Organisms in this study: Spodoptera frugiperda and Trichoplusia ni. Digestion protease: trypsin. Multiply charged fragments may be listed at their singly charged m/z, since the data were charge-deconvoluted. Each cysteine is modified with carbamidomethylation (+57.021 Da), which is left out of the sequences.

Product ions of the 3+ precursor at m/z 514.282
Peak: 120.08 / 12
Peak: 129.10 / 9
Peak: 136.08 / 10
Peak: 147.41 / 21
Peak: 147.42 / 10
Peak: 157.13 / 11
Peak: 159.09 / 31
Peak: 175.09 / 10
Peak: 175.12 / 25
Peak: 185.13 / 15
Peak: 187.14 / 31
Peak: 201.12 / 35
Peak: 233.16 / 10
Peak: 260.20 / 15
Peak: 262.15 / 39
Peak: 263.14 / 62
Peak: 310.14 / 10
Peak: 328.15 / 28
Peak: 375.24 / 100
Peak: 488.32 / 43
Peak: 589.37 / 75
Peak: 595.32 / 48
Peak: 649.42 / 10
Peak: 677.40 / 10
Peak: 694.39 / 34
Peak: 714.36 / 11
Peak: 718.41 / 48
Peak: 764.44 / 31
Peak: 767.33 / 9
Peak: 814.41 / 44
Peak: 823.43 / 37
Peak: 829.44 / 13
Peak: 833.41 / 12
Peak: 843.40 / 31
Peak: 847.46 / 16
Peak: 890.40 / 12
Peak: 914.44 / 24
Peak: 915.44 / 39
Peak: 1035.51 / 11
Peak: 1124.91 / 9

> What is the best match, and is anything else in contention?
TVHSLGVEETILSR
Confidence: secure

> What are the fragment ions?
375.24 y3
589.37 y5
718.41 y6
595.32 b6
488.32 y4
262.15 y2
823.43 b8
201.12 b2
694.39 b7
175.12 y1
847.46 y7
829.44 y7-H2O
1035.51 b10-H2O